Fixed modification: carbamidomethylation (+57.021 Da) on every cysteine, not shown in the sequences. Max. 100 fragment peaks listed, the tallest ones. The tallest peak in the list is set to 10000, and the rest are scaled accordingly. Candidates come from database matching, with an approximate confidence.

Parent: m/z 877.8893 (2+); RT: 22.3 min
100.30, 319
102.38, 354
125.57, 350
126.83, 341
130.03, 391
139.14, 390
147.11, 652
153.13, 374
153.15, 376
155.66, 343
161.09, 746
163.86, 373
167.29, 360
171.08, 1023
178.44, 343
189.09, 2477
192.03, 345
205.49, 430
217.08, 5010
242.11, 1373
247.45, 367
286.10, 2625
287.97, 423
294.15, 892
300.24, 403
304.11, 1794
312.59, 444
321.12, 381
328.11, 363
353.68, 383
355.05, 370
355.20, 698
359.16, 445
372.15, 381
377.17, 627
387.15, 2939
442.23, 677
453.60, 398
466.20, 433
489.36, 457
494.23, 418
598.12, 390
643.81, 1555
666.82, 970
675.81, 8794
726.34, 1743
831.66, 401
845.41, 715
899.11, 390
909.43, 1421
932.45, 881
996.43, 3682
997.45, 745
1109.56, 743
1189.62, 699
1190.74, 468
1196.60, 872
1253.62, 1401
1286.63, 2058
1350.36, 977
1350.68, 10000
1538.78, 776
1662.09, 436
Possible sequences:
1. SESTPGSLSGTEQAEM(+15.99)K, 0.90
Molecular formula: C69H115N19O32S
Mass error: -2.0 ppm
Cleavages seen: 7 of 16
Protein match: Ankyrin-1 (ANK1, P16157)
Taxon: Homo sapiens
Precursor neutral mass: 1753.764 Da
Residues the ladder does not order: S1-E2, P5-L8, S9-Q13, A14-E15
Fragment matches: y1 147.11, a2 189.09, b2 217.08, int. PGS 242.11, b3-H2O 286.10, y2 294.15, b3 304.11, int. PGSL 355.20, b4-H2O 387.15, int. PGSLS 442.23, y4 494.23, y13-CH4SO^2 643.81, y13-H2O^2 666.82, y13^2 675.81, y14^2 726.34, y9 996.43

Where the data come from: Organism(s): Homo sapiens. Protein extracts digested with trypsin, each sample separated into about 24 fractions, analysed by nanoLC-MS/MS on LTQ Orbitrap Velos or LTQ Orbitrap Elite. Fragmentation: HCD.